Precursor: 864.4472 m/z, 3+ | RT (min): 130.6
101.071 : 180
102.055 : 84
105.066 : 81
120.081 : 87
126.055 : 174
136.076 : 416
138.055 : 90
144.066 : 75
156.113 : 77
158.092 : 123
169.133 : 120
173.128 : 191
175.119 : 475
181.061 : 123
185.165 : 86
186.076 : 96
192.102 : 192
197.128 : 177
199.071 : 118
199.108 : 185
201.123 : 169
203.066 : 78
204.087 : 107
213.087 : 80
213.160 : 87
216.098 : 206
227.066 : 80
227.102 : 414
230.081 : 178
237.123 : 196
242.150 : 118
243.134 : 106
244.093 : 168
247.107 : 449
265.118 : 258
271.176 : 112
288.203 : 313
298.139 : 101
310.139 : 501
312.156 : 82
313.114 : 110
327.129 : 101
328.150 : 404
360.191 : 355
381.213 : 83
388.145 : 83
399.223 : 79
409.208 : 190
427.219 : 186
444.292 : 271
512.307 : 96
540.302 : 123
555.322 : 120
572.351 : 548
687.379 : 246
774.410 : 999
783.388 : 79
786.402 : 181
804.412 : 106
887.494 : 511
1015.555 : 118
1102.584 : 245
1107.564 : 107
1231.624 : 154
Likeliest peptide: YTIPETVLQDSLESQLSDQGVLR
Reliability: near certain
Runners-up: none close
Molecular formula: C112H183N29O41
Theoretical neutral mass: 2590.3126 Da
Error: +2.8 ppm
Matched intensity: 78%
Bonds covered: 13 of 22
Species: Brugia malayi
Ion assignments: y(1) 175.12 | y(2) 288.20 | y(4) 444.29 | y(5) 572.35 | y(6) 687.38 | y(7) 774.41 | y(8) 887.49 | y(9) 1015.56 | y(10) 1102.58 | y(11) 1231.62 | y(20)^2 1107.56 | b(2) 265.12 | b(7) 804.41 | y(1)-NH3 158.09 | y(2)-NH3 271.18 | y(5)-NH3 555.32 | b(2)-H2O 247.11 | b(3)-H2O 360.19 | b(7)-H2O 786.40 | a(2) 237.12 | internal-TV-CO 173.13 | internal-VL-CO 185.17 | internal-PE-CO 199.11 | internal-TV 201.12 | internal-DS 203.07 | internal-VL 213.16 | internal-SQ 216.10 | internal-PE 227.10 | internal-LQ 242.15 | internal-LE 243.13 | internal-QD 244.09 | internal-PET-H2O 310.14 | internal-PET 328.15 | internal-SDQG 388.15 | internal-PETV 427.22 | internal-PETVL 540.30 | Imm-Q 101.07 | Imm-E 102.06 | Imm-Y 136.08

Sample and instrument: Organism(s): Brugia malayi. The sample: material: microfilariae; time: microfilariae; treatment: PNGase F deglycosylation in 18O water; extract: total tryptic peptides (no enrichment). The enzyme used for digestion was trypsin. Instrument: Q Exactive; fragmentation: HCD.